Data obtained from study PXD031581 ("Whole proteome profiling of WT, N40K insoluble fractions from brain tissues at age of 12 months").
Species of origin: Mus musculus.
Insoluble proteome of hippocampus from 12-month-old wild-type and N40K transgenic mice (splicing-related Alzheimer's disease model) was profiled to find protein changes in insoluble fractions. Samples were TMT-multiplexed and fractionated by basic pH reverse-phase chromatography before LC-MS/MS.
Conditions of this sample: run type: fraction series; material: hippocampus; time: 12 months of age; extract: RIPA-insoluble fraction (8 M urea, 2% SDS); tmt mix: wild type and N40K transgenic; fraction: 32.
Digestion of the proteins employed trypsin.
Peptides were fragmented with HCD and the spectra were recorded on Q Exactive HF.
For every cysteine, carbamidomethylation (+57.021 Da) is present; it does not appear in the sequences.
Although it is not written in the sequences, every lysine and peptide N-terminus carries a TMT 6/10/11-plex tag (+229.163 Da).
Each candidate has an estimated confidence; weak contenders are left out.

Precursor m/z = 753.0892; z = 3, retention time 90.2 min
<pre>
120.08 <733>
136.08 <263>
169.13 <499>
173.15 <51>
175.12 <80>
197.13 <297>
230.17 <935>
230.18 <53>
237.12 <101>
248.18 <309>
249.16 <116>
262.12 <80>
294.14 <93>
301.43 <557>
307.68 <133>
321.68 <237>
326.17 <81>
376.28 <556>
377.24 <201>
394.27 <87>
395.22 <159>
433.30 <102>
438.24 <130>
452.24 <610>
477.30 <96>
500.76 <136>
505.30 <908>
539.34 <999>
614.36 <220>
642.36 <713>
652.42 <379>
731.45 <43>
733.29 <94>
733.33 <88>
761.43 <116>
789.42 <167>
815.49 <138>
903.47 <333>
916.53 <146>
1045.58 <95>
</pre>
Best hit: FQHFNPVLETYIYK [0.99]
Calculated monoisotopic mass: 2256.2349 Da; Explained intensity: 81%; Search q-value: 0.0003; Protein match: Dedicator of cytokinesis protein 5 (Dock5, B2RY04); Location: 709-722; Precursor neutral mass: 2256.246 Da; Residues the ladder does not order: V7-L8
Annotation: y1 376.28; y2 539.34; y3 652.42; y4 815.49; y5 916.53; y6 1045.58; b1 377.24; b2 505.30; b3 642.36; b3++ 321.68; b4 789.42; b4++ 395.22; b5 903.47; b5++ 452.24; b6++ 500.76; a2 477.30; a3 614.36; a4 761.43; int PV-CO 169.13; int PV 197.13; int FN 262.12; Imm-F 120.08; Imm-Y 136.08; intact tag 230.17